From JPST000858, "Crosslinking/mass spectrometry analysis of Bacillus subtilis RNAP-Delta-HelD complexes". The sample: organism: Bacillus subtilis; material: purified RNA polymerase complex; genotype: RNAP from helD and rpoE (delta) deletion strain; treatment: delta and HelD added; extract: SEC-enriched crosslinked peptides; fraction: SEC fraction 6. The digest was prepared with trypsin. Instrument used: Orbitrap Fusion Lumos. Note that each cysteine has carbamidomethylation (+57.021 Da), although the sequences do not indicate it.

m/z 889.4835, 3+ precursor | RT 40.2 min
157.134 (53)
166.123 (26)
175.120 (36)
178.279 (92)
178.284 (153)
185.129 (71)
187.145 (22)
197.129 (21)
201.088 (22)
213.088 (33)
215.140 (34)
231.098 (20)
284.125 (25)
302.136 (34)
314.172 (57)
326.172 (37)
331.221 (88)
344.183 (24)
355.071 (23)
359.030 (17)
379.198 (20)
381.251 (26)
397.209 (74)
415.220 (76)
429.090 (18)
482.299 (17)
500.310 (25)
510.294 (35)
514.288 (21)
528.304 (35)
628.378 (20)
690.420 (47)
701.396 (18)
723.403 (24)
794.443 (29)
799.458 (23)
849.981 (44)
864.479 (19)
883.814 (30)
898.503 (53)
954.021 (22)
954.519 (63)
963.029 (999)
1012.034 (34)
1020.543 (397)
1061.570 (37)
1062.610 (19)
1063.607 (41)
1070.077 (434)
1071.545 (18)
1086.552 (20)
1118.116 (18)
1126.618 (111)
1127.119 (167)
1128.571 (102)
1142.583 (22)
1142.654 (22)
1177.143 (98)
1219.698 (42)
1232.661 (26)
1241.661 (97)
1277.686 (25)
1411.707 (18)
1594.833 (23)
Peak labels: [(157.134, "a2"), (175.120, "y1"), (185.129, "b2"), (187.145, "internal-TL-CO"), (197.129, "internal-TL-H2O"), (201.088, "internal-AE"), (213.088, "internal-DP"), (215.140, "internal-TL"), (231.098, "internal-ET"), (284.125, "internal-AET-H2O"), (302.136, "internal-AET"), (314.172, "b3"), (326.172, "internal-ETL-H2O"), (331.221, "y2"), (344.183, "internal-ETL"), (397.209, "b4-H2O"), (415.220, "b4"), (500.310, "a5"), (510.294, "b5-H2O"), (528.304, "b5"), (799.458, "y14++"), (849.981, "y15++"), (883.814, "precursor-NH3+++"), (954.021, "y17-H2O++"), (954.519, "y17-NH3++"), (963.029, "y17++"), (1012.034, "y18-NH3++"), (1020.543, "y18++"), (1061.570, "y19-NH3++"), (1070.077, "y19++"), (1118.116, "y20-NH3++"), (1126.618, "y20++"), (1127.119, "y20++ M+1"), (1177.143, "y21++"), (1232.661, "y22-H2O++"), (1241.661, "y22++")]
Match: LAETLVDPETGEILAEKGQILDRR
Assignment confidence: 90%
Other possibilities: none in contention
PTMs: none | Molecular formula: C115H196N32O40 | Calculated monoisotopic mass: 2665.4287 Da | Precursor mass error: +0.0 ppm | Matched intensity: 78% | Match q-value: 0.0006 | Neutral mass: 2665.429 Da